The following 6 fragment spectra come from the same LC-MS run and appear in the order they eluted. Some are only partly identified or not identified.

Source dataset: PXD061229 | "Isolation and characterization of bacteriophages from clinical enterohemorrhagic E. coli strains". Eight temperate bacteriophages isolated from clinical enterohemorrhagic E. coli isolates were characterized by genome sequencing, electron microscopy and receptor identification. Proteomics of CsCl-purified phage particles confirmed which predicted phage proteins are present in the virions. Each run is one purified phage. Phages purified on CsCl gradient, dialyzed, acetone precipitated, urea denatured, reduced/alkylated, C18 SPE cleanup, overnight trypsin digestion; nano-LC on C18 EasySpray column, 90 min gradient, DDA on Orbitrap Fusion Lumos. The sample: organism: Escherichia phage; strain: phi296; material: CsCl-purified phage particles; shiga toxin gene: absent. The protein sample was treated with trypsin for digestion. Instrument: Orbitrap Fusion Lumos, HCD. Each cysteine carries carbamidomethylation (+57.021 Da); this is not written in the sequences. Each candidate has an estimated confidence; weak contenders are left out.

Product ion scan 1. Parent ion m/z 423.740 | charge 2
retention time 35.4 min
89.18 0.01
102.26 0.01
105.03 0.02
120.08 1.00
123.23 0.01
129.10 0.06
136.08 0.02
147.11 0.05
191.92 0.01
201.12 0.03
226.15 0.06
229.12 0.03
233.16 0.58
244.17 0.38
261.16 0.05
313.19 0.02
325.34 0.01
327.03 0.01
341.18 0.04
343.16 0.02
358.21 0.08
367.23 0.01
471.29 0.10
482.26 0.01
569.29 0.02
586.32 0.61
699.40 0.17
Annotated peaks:
120.08 → imm F
129.10 → y1-H2O
147.11 → y1
201.12 → int ID-CO
226.15 → y2-H2O
229.12 → int ID
233.16 → a2
244.17 → y2
261.16 → b2
341.18 → y3-NH3
343.16 → int DLN
358.21 → y3
471.29 → y4
569.29 → y5-NH3
586.32 → y5
699.40 → y6
Assignment: FIDLNPK (prob. 99%)
PTMs: none
Intensity explained: 96%
Bonds covered: 6 of 6
Precursor neutral mass: 845.465 Da

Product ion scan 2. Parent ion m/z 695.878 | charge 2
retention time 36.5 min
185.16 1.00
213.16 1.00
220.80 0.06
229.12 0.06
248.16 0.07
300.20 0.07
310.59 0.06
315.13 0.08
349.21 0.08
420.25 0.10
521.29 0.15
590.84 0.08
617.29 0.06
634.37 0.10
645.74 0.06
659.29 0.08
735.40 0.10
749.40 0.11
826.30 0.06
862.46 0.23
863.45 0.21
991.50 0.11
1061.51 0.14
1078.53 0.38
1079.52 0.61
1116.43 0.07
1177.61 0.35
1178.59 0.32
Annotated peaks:
185.16 → a2
213.16 → b2
229.12 → int N[+0.9840]L
248.16 → y2
349.21 → y3
420.25 → y4
521.29 → y5
634.37 → y6
749.40 → y7
863.45 → y8
1061.51 → y10-H2O
1079.52 → y10
1178.59 → y11
Assignment: VLVSENN[+0.9840]LTATTK (prob. 70%); alternatively VLVSENNLTATTK at M+1 (prob. 15%); alternatively VLVSEN[+0.9840]NLTATTK (prob. 5%)
Precursor neutral mass: 1389.741 Da

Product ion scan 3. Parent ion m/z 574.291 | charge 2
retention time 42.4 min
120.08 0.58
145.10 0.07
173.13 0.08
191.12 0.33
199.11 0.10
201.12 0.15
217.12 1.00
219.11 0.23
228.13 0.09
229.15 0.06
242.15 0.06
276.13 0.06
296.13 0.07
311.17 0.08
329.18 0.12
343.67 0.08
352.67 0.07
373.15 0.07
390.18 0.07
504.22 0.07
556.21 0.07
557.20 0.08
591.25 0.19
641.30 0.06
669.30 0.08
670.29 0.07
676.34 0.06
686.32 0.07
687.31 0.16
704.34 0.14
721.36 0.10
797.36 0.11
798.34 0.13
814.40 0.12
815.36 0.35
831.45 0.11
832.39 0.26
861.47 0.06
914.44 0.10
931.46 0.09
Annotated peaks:
120.08 → imm F
173.13 → int SL-CO
191.12 → a2
199.11 → y2-H2O
201.12 → int SL
217.12 → y2
219.11 → b2
228.13 → int QV
242.15 → int LQ
276.13 → b3
311.17 → int SLQ-H2O
329.18 → int SLQ
373.15 → b4-NH3
390.18 → b4
504.22 → b5
591.25 → b6
676.34 → a7
686.32 → b7-H2O
687.31 → b7-NH3
704.34 → b7
815.36 → b8-NH3
832.39 → b8
914.44 → b9-NH3
931.46 → b9
Assignment: FAGNNSLQVTP (prob. 75%); alternatively FAGNNSIQVTP (prob. 25%)
The sequence fits with Ile and with Leu.
Precursor neutral mass: 1146.567 Da

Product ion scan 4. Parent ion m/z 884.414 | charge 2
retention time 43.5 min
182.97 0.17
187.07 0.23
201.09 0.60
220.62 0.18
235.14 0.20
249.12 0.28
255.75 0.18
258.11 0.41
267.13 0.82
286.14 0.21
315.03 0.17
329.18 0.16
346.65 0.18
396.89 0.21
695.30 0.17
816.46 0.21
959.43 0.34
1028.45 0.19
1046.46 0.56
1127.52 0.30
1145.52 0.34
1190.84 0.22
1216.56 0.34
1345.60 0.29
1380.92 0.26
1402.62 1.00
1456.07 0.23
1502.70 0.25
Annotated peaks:
187.07 → int EG
201.09 → int AE
235.14 → a2
249.12 → y2-H2O
258.11 → int AEG
267.13 → y2
286.14 → int EGV
959.43 → b9
1028.45 → b10-H2O
1046.46 → b10
1127.52 → b11-H2O
1145.52 → b11
1216.56 → b12
1345.60 → b13
1402.62 → b14
Assignment: VYTGTHGNESVAEGVFT (prob. 90%)
PTMs: none
Intensity explained: 70%
Bonds covered: 7 of 16
Precursor neutral mass: 1766.813 Da

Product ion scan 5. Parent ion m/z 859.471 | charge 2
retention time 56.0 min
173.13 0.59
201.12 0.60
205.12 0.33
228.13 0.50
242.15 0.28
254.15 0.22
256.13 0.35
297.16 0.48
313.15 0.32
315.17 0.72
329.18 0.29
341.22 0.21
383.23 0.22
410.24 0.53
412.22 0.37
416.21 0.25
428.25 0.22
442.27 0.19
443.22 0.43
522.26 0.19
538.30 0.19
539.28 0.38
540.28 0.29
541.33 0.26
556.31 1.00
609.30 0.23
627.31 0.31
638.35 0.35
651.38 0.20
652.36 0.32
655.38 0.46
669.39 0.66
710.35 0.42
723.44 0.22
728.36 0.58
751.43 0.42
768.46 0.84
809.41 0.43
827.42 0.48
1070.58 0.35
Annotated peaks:
173.13 → int SL-CO
201.12 → int SL
205.12 → y2
228.13 → b2
242.15 → int LQ
297.16 → b3-H2O
315.17 → b3
329.18 → int SLQ
341.22 → int QLV
410.24 → b4-H2O
428.25 → b4
442.27 → int SLQL
443.22 → int NSLQ
538.30 → b5-H2O
539.28 → b5-NH3
556.31 → b5
651.38 → b6-H2O
652.36 → b6-NH3
669.39 → b6
751.43 → b7-NH3
768.46 → b7
1070.58 → b11
Assignment: INSLQLVSTGGLGTATVS (prob. 90%)
PTMs: none
Intensity explained: 62%
Bonds covered: 8 of 17
Precursor neutral mass: 1716.927 Da

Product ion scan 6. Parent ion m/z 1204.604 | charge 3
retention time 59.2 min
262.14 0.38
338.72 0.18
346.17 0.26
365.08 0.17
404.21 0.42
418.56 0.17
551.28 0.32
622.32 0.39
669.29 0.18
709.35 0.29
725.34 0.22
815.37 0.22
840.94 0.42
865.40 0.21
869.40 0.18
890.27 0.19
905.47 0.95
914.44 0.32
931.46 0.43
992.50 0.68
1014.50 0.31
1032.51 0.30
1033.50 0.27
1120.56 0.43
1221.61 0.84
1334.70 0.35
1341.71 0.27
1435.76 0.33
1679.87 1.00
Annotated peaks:
262.14 → y2
346.17 → int TPF
725.34 → y7
815.37 → b8-NH3
914.44 → b9-NH3
931.46 → b9
1014.50 → b10-H2O
1032.51 → b10
1341.71 → b13
Assignment: FAGNNSLQVTPVIDGQDGTPFTLTQSPVSAFSADK at M+2 (prob. 60%)
Precursor neutral mass: 3610.790 Da (M+2 peak)